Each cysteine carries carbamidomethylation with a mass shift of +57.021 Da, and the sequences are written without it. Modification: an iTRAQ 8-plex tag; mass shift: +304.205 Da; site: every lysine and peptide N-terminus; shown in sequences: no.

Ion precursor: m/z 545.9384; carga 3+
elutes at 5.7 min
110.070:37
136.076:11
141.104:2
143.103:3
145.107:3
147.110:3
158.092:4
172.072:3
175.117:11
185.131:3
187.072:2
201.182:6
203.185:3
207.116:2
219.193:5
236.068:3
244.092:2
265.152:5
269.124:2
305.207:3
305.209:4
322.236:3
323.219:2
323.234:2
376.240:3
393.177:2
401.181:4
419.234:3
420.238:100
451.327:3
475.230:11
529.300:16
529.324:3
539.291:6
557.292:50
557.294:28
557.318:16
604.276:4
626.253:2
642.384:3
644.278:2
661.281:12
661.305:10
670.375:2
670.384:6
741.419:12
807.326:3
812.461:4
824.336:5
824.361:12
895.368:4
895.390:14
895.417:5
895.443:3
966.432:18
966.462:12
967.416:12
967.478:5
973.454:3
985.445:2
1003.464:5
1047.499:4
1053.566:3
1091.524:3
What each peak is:
imm. H: 110.070
imm. Y: 136.076
y1-NH3: 158.092
GN internal: 172.072
y1: 175.117
GE internal: 187.072
NE internal: 244.092
y3-NH3: 401.181
b1: 420.238
y4: 475.230
a2: 529.300
b2-H2O: 539.291
b2: 557.294
y5: 604.276
a3: 642.384
y6: 661.281
b3: 670.384
b4: 741.419
y7-NH3: 807.326
b5: 812.461
y7: 824.361
y8: 895.390
y9: 966.432
Matches: {"DHIAAYGEGNER": "99%"}
Modified residues: only the fixed ones
Monoisotopic mass: 1634.7956 Da
Precursor mass error: -1.3 ppm
Explained intensity: 60%
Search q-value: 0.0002
Stretches of unproven order: G9-E11

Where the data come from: Sample origin: Arachis hypogaea. Conditions of this sample: run type: fraction series; material: shell; extract: high-pH reversed-phase peptide fraction; itraq channels: mixed treatment conditions. For digestion, trypsin was used. What were the spectra measured on? TripleTOF 5600.